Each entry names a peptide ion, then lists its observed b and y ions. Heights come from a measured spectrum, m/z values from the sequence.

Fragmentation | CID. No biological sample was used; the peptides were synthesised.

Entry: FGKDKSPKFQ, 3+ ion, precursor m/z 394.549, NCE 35
147.076 54 y1
205.097 40 b2
260.150 459 y4²⁺
288.661 446 b5²⁺
303.666 648 y5²⁺
332.177 851 b6²⁺
333.192 257 b3
367.713 203 y6²⁺
422.240 95 y3
425.227 27 y7²⁺
444.751 54 b8²⁺
448.219 216 b4
489.274 95 y8²⁺
517.785 661 y9²⁺
519.293 999 y4
576.314 904 b5
606.325 162 y5
663.346 40 b6

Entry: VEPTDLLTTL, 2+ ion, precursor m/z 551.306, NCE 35
229.118 70 b2
233.150 100 y2
326.171 20 b3
334.197 290 y3
427.219 40 b4
447.281 729 y4
542.246 869 b5
560.365 50 y5
655.330 999 b6
675.392 40 y6
768.414 450 b7
869.461 90 b8
873.493 50 y8
970.509 80 b9

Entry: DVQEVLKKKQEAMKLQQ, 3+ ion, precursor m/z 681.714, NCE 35
215.103 50 b2
258.661 20 y4²⁺
275.135 30 y2
343.161 50 b3
388.219 20 y3
424.221 20 y7²⁺
470.777 20 b8²⁺
472.204 130 b4
488.250 20 y8²⁺
516.314 70 y4
534.824 290 b9²⁺
552.298 200 y9²⁺
571.272 100 b5
598.854 290 b10²⁺
616.345 280 y10²⁺
647.354 140 y5
663.375 999 b11²⁺
684.356 40 b6
698.893 30 b12²⁺
718.392 180 y6
736.935 370 y12²⁺
764.414 150 b13²⁺
786.469 330 y13²⁺
812.451 70 b7
828.461 150 b14²⁺
847.434 230 y7
850.990 480 y14²⁺
885.003 300 b15²⁺
915.019 200 y15²⁺
940.546 290 b8
949.032 629 b16²⁺
964.554 20 y16²⁺
975.493 90 y8
1068.641 60 b9
1103.588 80 y9

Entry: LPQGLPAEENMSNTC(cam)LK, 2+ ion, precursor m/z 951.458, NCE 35
396.224 50 b4
509.308 130 b5
521.275 20 y4
635.318 10 y5
677.398 10 b7
697.308 40 y12²⁺
722.350 40 y6
806.441 20 b8
846.390 40 y15²⁺
853.391 20 y7
894.916 160 y16²⁺
935.483 20 b9
967.434 40 y8
1096.476 60 y9
1180.567 10 b11
1225.519 50 y10
1296.556 30 y11
1381.642 10 b13
1393.609 999 y12
1506.693 20 y13
1563.714 80 y14
1691.773 20 y15

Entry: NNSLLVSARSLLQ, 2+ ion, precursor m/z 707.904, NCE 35
229.093 40 b2
260.160 260 y2
316.125 40 b3
373.245 20 y3
429.209 80 b4
460.277 120 y4
521.786 20 b10²⁺
542.293 180 b5
578.328 130 b11²⁺
593.861 10 y11²⁺
616.378 310 y5
634.870 440 b12²⁺
641.362 250 b6
650.883 30 y12²⁺
687.415 280 y6
728.394 50 b7
774.447 999 y7
799.431 60 b8
873.515 599 y8
955.532 280 b9
986.599 410 y9
1042.564 90 b10
1099.683 110 y10
1155.648 709 b11
1186.715 70 y11
1268.732 789 b12

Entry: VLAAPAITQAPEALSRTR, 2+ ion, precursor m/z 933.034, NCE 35
276.167 27 y2
284.197 54 b3
355.234 81 b4
452.287 54 b5
500.780 67 y9²⁺
519.300 40 y4
523.324 108 b6
564.810 81 y10²⁺
615.333 162 y11²⁺
632.384 67 y5
636.408 95 b7
671.875 135 y12²⁺
703.421 446 y6
707.394 54 y13²⁺
737.456 67 b8
755.920 999 y14²⁺
791.439 351 y15²⁺
795.454 40 b16²⁺
826.958 216 y16²⁺
832.464 40 y7
865.514 81 b9
883.500 175 y17²⁺
936.551 27 b10
1000.553 175 y9
1128.612 40 y10
1162.647 67 b12
1229.660 175 y11
1342.744 54 y12
1346.768 13 b14
1413.781 27 y13
1510.834 216 y14
1589.901 40 b16
1652.908 27 y16
1690.949 95 b17

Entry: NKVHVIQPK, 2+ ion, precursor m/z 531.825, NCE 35
243.145 190 b2
244.166 200 y2
289.674 10 b5²⁺
292.692 20 y5²⁺
342.214 370 b3
361.221 20 y6²⁺
372.224 60 y3
410.756 60 y7²⁺
458.772 30 b8²⁺
474.803 589 y8²⁺
479.272 140 b4
485.308 190 y4
578.341 110 b5
584.377 180 y5
691.425 130 b6
721.436 999 y6
819.484 310 b7
820.504 739 y7
916.536 220 b8

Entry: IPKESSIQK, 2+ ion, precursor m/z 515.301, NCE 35
211.144 20 b2
339.239 20 b3
410.232 340 y7²⁺
458.759 999 y8²⁺
468.282 20 b4
475.287 10 y4
562.320 60 y5
642.346 10 b6
691.362 140 y6
755.430 30 b7
819.457 110 y7
883.488 50 b8
916.510 50 y8

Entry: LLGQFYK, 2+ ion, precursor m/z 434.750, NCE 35
227.175 250 b2
310.176 10 y2
321.666 10 y5²⁺
378.208 10 y6²⁺
412.255 10 b4
457.245 20 y3
585.303 10 y4
642.325 999 y5
722.387 20 b6
755.409 80 y6

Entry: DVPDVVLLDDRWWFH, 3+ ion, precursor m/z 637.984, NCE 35
215.103 40 b2
473.720 13 y6²⁺
619.325 13 b11²⁺
693.851 40 y10²⁺
800.899 27 y12²⁺
849.425 999 y13²⁺

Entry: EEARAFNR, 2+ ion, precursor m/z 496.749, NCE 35
175.119 40 y1
289.162 20 y2
367.706 999 y6²⁺
409.693 10 b7²⁺
432.228 230 y7²⁺
436.230 60 y3
486.231 20 b4
507.267 100 y4
704.336 10 b6
818.379 60 b7

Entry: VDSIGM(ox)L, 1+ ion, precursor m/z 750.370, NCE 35
215.103 20 b2
279.137 240 y2
302.135 20 b3
336.159 639 y3
415.219 80 b4
449.243 340 y4
472.240 130 b5
536.275 719 y5
619.276 999 b6
651.302 100 y6

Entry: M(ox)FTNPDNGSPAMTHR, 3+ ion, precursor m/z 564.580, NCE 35
175.119 111 y1
272.637 74 y4²⁺
295.111 296 b2
312.178 74 y2
356.682 518 y6²⁺
396.159 111 b3
400.198 37 y7²⁺
413.226 74 y3
428.708 74 y8²⁺
485.730 333 y9²⁺
510.202 222 b4
543.243 777 y10²⁺
544.266 222 y4
591.770 629 y11²⁺
607.254 37 b5
615.303 111 y5
648.791 407 y12²⁺
699.315 999 y13²⁺
712.356 629 y6
722.281 111 b6
759.311 74 b14²⁺
772.849 185 y14²⁺
836.324 37 b7
856.409 74 y8
893.346 74 b8
970.452 37 y9
980.378 74 b9